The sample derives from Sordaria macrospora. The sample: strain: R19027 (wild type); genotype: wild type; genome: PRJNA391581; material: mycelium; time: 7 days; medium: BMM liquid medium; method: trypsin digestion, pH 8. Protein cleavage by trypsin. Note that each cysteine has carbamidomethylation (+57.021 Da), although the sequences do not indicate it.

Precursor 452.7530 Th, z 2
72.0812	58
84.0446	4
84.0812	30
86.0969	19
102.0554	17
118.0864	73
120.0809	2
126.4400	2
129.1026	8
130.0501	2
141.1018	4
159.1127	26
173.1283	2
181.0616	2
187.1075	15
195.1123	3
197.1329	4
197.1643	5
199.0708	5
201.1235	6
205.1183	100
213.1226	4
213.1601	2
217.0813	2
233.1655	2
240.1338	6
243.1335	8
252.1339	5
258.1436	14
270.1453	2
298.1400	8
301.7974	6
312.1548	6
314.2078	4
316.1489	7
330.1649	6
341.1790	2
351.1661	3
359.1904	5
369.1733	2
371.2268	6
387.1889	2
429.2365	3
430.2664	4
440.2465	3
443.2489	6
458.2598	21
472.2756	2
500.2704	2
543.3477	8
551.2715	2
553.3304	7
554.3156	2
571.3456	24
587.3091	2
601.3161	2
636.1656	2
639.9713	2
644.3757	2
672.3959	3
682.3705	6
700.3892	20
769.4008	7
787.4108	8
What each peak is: imm(V) 72.08 | imm(E-H2O) 84.04 | imm(K-NH3) 84.08 | imm(L/I) 86.10 | imm(E) 102.06 | y1 118.09 | TV-CO internal 173.13 | y2-H2O 187.11 | ES-H2O internal 199.07 | TV internal 201.12 | y2 205.12 | VL internal 213.16 | ES internal 217.08 | b2-H2O 240.13 | LE internal 243.13 | b2 258.14 | ETV-H2O internal 312.15 | TVL internal 314.21 | y3-H2O 316.15 | ETV internal 330.16 | b3-H2O 341.18 | b3 359.19 | y4-H2O 429.24 | a4 430.27 | b4-H2O 440.25 | ETVL internal 443.25 | b4 458.26 | a5 543.35 | b5-H2O 553.33 | b5-NH3 554.32 | b5 571.35 | a6 672.40 | b6-H2O 682.37 | b6 700.39 | b7-H2O 769.40 | b7 787.41
Peptide call: KETVLESV (99%)
Chemical formula: C39H69N9O15 | Theoretical neutral mass: 903.4913 Da | Matched intensity: 82% | Backbone bonds with an ion: 6 of 7 | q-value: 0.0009 | Protein's organism: Sordaria macrospora | Precursor neutral mass: 903.491 Da | Cleavage: one end was not made by the enzyme